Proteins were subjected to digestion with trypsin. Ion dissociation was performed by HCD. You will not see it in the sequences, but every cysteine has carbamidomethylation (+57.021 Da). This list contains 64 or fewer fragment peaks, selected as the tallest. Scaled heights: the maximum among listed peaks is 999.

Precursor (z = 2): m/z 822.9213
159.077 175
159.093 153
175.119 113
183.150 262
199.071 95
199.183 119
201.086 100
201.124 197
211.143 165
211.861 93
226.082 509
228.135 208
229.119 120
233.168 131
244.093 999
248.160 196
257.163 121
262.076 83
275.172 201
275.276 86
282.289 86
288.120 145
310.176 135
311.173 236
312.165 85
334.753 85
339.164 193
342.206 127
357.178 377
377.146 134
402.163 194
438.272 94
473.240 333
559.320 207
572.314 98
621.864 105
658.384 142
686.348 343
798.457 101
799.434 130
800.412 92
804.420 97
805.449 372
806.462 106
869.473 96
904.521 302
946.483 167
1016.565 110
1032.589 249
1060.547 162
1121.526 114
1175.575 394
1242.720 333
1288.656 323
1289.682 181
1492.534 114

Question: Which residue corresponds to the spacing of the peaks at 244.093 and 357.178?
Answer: Observed 113.085, residue mass 113.084, matched to leucine or isoleucine (L/I).

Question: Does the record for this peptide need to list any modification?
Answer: No reportable modification.

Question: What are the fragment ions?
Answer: 310.176: y2, 473.240: y3, 572.314: y4, 686.348: y5, 799.434: y6, 1060.547: y8, 1175.575: y9, 1288.656: y10, 244.093: b2, 357.178: b3, 226.082: b2-H2O, 339.164: b3-H2O, 377.146: DNF internal

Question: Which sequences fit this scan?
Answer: ENILDNFINVYYK [very high, 99%]

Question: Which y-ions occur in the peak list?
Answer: y2, y3, y4, y5, y6, y8, y9 and y10.